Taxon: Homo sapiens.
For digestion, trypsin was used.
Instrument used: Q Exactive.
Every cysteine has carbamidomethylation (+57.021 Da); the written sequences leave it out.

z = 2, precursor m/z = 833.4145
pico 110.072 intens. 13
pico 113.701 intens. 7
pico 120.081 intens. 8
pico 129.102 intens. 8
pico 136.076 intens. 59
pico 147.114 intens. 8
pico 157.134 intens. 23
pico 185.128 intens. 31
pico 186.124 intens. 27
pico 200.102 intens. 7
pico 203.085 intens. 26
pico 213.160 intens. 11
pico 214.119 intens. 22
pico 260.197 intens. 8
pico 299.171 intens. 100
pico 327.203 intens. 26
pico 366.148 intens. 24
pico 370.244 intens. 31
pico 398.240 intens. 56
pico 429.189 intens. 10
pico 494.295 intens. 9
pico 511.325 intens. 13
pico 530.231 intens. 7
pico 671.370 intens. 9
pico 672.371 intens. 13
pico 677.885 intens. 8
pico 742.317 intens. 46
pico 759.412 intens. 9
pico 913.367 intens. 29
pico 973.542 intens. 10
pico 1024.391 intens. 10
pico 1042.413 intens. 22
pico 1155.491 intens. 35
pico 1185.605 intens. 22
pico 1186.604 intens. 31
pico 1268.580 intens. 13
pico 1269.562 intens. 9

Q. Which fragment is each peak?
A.
- H immonium, 110.07
- a2, 157.13
- b2, 185.13
- internal NV-CO, 186.12
- internal VL, 213.16
- internal NV, 214.12
- b3, 299.17
- internal INV, 327.20
- a4, 370.24
- b4, 398.24
- y3, 429.19
- b5-NH3, 494.30
- b5, 511.33
- y4, 530.23
- y6, 742.32
- y8, 913.37
- y9, 1042.41
- y10, 1155.49
- y11, 1268.58

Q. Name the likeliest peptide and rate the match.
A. AINVLLEGNPDTHSW (prob. 99%)

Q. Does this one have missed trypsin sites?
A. No missed cleavages.

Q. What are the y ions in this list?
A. y3, y4, y6, y8, y9, y10 and y11.

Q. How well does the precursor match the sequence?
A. Theoretical m/z 833.4152; mass error -0.8 ppm.